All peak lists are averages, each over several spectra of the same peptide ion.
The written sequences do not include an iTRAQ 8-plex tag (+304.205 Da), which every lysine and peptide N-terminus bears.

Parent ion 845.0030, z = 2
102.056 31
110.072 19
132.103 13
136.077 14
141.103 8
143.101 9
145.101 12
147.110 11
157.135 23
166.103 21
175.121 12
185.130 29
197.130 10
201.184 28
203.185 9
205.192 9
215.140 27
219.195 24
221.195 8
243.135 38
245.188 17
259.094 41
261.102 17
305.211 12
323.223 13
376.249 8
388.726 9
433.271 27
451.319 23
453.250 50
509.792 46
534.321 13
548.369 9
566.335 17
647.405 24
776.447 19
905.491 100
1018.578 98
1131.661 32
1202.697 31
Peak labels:
132.103,y1 +L
245.188,y2 +L
433.271,b1 +Q
534.321,b2 +T
647.405,b3 +I
776.447,b4 +E
905.491,b5 +E
1018.578,b6 +L
1131.661,b7 +L
1202.697,b8 +A
102.056,imm E
305.211,intact tag
Possible peptides:
  QTIEELLALELL, near certain, 99%
Chemical formula: C70[13C]7H133N16[15N]O24
Monoisotopic mass: 1687.9915 Da
Intensity explained: 43%
Residues the ladder does not order: L9-E10

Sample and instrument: Species of origin: Escherichia coli. Precursor fragmentation: HCD.